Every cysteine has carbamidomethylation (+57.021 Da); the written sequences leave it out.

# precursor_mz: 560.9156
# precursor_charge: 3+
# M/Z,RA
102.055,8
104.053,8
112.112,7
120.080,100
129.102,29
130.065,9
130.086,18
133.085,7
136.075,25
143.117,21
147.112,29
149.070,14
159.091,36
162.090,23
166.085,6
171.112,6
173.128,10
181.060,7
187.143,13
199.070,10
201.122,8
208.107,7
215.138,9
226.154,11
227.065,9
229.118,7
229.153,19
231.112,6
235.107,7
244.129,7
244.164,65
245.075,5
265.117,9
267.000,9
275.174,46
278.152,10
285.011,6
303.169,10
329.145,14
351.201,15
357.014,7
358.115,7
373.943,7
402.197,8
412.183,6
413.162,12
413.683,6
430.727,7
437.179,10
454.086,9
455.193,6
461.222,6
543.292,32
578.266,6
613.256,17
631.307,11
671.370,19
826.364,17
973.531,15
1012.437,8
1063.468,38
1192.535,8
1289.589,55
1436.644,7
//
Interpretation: EDFPERDDVNWMK (99%)
Modifications: none
Chemical formula: C73H105N19O25S
Error: -0.0 ppm
Share of listed intensity explained: 36%
Bond coverage: 5 of 12
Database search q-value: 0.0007
Protein: Succinate dehydrogenase [ubiquinone] flavoprotein subunit, mitochondrial (DASC09_063460, A0AAV5QX09)
Residues whose order the peaks leave open: E1-D2, E5-W11
Identified fragments:
* 102.055 = a1
* 104.053 = immonium M
* 120.080 = immonium F
* 129.102 = y1-H2O
* 130.086 = y1-NH3
* 147.112 = y1
* 159.091 = immonium W
* 227.065 = b2-H2O
* 245.075 = b2
* 278.152 = y2
* 329.145 = internal DVN
* 613.256 = internal PERDD
* 1192.535 = y9
* 1289.589 = y10
* 1436.644 = y11

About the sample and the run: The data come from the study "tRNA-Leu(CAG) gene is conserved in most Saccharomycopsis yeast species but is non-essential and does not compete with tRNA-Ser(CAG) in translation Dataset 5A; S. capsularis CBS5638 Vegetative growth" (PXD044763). Species sampled: Saccharomycopsis capsularis. Conditions of this sample: strain: CBS5638; material: cells; time: 3 days (vegetative growth); medium: YPD agar. Proteins were digested with trypsin. Measurements were performed with Q Exactive as the instrument. Note that fragments of known charge are reported as if singly charged.